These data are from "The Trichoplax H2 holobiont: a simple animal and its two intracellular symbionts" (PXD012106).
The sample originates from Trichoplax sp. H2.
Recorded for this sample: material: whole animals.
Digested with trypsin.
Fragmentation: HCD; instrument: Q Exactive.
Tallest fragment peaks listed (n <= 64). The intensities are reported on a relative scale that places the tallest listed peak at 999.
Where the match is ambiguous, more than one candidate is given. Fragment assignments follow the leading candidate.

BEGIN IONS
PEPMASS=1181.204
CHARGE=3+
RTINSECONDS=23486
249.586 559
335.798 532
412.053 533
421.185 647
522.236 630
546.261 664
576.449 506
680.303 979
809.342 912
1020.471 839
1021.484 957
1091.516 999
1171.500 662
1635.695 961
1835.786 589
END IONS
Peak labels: y3 at 421.19, y4 at 522.24, y6 at 680.30, y7 at 809.34, b9 at 1020.47, b10 at 1091.52, b10^2 at 546.26
Peptide matches:
* RTDC[Carbamidomethyl]TSTVVASSDEVVTVTFSEFDVESATNC[Carbamidomethyl]K (tentative, 60%)
Measured neutral mass: 3540.590 Da